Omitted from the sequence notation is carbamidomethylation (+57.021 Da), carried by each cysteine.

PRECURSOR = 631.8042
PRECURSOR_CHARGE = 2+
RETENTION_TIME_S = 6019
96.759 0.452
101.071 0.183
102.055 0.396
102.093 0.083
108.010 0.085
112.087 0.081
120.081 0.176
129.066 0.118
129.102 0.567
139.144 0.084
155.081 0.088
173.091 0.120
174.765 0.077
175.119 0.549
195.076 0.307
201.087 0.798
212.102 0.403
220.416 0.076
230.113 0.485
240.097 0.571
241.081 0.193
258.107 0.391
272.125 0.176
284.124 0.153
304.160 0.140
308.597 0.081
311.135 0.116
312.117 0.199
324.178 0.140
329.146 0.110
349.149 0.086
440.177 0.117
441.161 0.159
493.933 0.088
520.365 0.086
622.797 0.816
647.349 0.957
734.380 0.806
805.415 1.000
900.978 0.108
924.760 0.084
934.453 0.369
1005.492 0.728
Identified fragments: 175.119 is y1 +R, 304.160 is y2 +E, 647.349 is y5 +PFV, 324.178 is y5^2+, 734.380 is y6 +S, 805.415 is y7 +A, 934.453 is y8 +E, 1005.492 is y9 +A, 258.107 is b2 +QE, 329.146 is b3 +A, 240.097 is b2-H2O, 241.081 is b2-NH3, 311.135 is b3-H2O, 312.117 is b3-NH3, 440.177 is b4-H2O, 441.161 is b4-NH3, 101.071 is a1, 230.113 is a2, 622.797 is precursor-H2O^2+, 173.091 is int EA-CO, 201.087 is int EA, 272.125 is int AEA, 102.055 is Imm-E, 112.087 is Imm-R-NH3, 120.081 is Imm-F
Match: QEAEASPFVER - 0.99
Mods: none; Calculated mass: 1261.5939 Da; Bonds covered: 7 of 10; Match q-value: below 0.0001

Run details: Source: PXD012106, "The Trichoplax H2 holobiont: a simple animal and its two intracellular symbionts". The sample was obtained from Trichoplax sp. H2. Sample conditions: material: whole animals. Peptides were generated by digestion with trypsin. Fragmentation by HCD; spectra measured on Q Exactive.